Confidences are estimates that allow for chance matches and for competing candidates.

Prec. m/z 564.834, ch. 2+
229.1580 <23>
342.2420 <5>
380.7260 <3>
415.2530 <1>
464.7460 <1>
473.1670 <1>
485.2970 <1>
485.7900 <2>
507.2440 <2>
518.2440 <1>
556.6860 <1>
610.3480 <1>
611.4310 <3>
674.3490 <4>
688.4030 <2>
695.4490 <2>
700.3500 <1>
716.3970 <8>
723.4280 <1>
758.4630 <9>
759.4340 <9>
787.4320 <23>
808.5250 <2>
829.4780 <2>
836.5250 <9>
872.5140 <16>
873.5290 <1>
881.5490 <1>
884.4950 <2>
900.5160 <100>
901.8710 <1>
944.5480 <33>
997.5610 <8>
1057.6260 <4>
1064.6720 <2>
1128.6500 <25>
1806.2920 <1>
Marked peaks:
229.1580,y2 +PL
342.2420,y3 +L
611.4310,y5 +RL
758.4630,y6 +M[Oxidation]
944.5480,y7 +W
1057.6260,y8 +L
518.2440,b4
674.3490,b5 +R
787.4320,b6 +L
900.5160,b7 +L
997.5610,b8 +P
610.3480,b5-CH4SO
723.4280,b6-CH4SO
836.5250,b7-CH4SO
759.4340,a6
872.5140,a7
1128.6500,parent
873.5290,a7 13C
Peptide: ALWM[Oxidation]RLLPL, probability 99%
Modifications: oxidation on M4; Formula: C54H89N13O11S; Calculated monoisotopic mass: 1127.6525 Da; Intensity explained: 88%; Bond coverage: 8 of 8; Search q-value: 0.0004; Residues whose order the peaks leave open: none

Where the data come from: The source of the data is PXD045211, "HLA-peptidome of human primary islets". Species: Homo sapiens. Sample details: material: pancreatic islets; clinical group: non-diabetic donor; treatment: none (untreated); extract: HLA class I-bound peptides (W6/32 immunoprecipitation). Protease treatment was omitted before the peptides were measured. The peptides were measured on timsTOF SCP.